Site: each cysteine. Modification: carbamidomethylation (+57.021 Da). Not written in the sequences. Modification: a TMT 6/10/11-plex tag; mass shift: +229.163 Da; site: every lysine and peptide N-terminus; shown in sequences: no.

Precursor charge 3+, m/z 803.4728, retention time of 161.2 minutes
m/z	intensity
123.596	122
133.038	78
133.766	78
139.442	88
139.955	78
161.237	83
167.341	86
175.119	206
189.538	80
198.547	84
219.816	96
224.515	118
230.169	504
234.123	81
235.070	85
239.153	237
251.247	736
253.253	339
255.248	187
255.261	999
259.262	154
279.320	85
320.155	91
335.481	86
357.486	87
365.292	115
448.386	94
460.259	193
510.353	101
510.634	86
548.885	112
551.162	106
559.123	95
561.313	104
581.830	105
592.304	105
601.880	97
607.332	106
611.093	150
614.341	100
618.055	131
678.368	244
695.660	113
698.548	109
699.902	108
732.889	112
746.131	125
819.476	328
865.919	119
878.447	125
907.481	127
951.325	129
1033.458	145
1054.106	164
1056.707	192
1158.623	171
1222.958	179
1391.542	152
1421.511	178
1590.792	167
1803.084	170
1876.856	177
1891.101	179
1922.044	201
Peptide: TEFAEALQLKPTSLFVR
Chance of being right: 90%
Elemental formula: C106[13C]8H184N24[15N]2O30
Calculated monoisotopic mass: 2407.3881 Da
Mass error: +3.5 ppm
Cleavages seen: 6 of 16
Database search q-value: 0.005
Source protein: NAD(P)H oxidase (H2O2-forming) (MGAL_10B003361, A0A8B6EV54)
Residues: 868-884
Protein's organism: Mytilus galloprovincialis
Residues whose order the peaks leave open: T1-E2, E5-A6, L7-K10, P11-V16
Assignments:
| m/z | ion |
|---|---|
| 175.119 | y1 |
| 230.169 | tag ion |
| 460.259 | b2 |
| 607.332 | b3 |
| 678.368 | b4 |
| 819.476 | y7 |
| 878.447 | b6 |

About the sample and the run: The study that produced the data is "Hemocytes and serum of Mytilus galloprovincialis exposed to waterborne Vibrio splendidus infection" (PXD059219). The sample was prepared from Mytilus galloprovincialis. Sample details: run type: fraction series; material: hemocytes; tmt mix: 5 control and 5 Vibrio splendidus infected pools; fraction: high pH fraction 8. The peptides come from proteins digested with trypsin. MS/MS acquired on LTQ Orbitrap Elite.